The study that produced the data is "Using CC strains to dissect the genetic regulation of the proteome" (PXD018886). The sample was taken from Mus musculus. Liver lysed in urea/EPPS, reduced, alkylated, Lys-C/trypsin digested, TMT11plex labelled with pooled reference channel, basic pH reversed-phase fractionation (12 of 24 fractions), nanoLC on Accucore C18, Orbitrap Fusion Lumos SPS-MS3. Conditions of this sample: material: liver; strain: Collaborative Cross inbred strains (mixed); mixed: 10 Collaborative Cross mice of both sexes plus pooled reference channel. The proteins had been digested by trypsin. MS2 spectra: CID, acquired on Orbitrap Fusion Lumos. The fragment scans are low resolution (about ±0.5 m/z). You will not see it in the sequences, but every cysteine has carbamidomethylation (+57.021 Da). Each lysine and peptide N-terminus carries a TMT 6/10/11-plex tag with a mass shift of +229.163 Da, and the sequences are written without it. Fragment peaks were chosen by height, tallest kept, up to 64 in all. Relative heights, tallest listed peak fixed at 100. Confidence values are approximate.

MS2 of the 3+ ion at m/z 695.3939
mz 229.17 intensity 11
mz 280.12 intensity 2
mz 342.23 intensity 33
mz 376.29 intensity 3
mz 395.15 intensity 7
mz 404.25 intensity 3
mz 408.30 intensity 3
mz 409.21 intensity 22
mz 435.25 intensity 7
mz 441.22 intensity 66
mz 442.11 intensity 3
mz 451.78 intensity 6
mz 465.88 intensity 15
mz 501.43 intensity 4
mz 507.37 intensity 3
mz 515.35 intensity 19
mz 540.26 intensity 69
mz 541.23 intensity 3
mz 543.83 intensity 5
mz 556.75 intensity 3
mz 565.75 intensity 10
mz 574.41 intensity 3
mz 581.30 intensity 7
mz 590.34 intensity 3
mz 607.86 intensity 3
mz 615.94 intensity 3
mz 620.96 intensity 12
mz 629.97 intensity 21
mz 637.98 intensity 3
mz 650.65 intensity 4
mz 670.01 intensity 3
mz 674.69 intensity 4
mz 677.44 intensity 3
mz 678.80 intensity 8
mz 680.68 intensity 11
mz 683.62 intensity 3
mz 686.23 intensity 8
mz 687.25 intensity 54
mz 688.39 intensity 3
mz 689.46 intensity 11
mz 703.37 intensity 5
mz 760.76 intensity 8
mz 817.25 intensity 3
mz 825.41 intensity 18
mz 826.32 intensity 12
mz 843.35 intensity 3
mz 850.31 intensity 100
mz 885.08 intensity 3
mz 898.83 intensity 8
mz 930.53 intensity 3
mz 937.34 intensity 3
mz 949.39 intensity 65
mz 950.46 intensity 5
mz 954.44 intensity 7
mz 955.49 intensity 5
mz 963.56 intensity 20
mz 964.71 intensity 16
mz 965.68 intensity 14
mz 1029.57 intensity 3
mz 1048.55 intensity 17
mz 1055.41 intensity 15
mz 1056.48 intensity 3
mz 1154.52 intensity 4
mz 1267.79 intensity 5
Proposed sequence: KTELVTQMMEFIR (99%)
PTMs: only the fixed ones | Calculated mass: 2083.1575 Da | Error: +1.1 ppm | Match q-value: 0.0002 | Protein match: Maestro heat-like repeat-containing protein family member 1 (Mroh1, E0CZ22) | Observed mass: 2083.160 Da | Stretches of unproven order: K1-E3, F11-R13
Matched peaks:
mz 229.17 intensity 11 (n/a)
mz 280.12 intensity 2 (n/a)
mz 342.23 intensity 33 (n/a)
mz 376.29 intensity 3 (n/a)
mz 395.15 intensity 7 (n/a)
mz 404.25 intensity 3 (n/a)
mz 408.30 intensity 3 (n/a)
mz 409.21 intensity 22 (b3++)
mz 435.25 intensity 7 (y3)
mz 441.22 intensity 66 (n/a)
mz 442.11 intensity 3 (n/a)
mz 451.78 intensity 6 (n/a)
mz 465.88 intensity 15 (b4++)
mz 501.43 intensity 4 (n/a)
mz 507.37 intensity 3 (n/a)
mz 515.35 intensity 19 (b5++)
mz 540.26 intensity 69 (n/a)
mz 541.23 intensity 3 (n/a)
mz 543.83 intensity 5 (n/a)
mz 556.75 intensity 3 (n/a)
mz 565.75 intensity 10 (b6++)
mz 574.41 intensity 3 (n/a)
mz 581.30 intensity 7 (n/a)
mz 590.34 intensity 3 (n/a)
mz 607.86 intensity 3 (n/a)
mz 615.94 intensity 3 (n/a)
mz 620.96 intensity 12 (b7-H2O++)
mz 629.97 intensity 21 (b7++)
mz 637.98 intensity 3 (n/a)
mz 650.65 intensity 4 (n/a)
mz 670.01 intensity 3 (n/a)
mz 674.69 intensity 4 (n/a)
mz 677.44 intensity 3 (y5-H2O)
mz 678.80 intensity 8 (n/a)
mz 680.68 intensity 11 (n/a)
mz 683.62 intensity 3 (n/a)
mz 686.23 intensity 8 (n/a)
mz 687.25 intensity 54 (n/a)
mz 688.39 intensity 3 (n/a)
mz 689.46 intensity 11 (prec-H2O+++)
mz 703.37 intensity 5 (n/a)
mz 760.76 intensity 8 (b9++)
mz 817.25 intensity 3 (n/a)
mz 825.41 intensity 18 (b10++)
mz 826.32 intensity 12 (n/a)
mz 843.35 intensity 3 (n/a)
mz 850.31 intensity 100 (n/a)
mz 885.08 intensity 3 (n/a)
mz 898.83 intensity 8 (n/a)
mz 930.53 intensity 3 (b4)
mz 937.34 intensity 3 (n/a)
mz 949.39 intensity 65 (n/a)
mz 950.46 intensity 5 (n/a)
mz 954.44 intensity 7 (y7)
mz 955.49 intensity 5 (n/a)
mz 963.56 intensity 20 (n/a)
mz 964.71 intensity 16 (n/a)
mz 965.68 intensity 14 (n/a)
mz 1029.57 intensity 3 (b5)
mz 1048.55 intensity 17 (n/a)
mz 1055.41 intensity 15 (y8)
mz 1056.48 intensity 3 (y8 13C)
mz 1154.52 intensity 4 (y9)
mz 1267.79 intensity 5 (y10)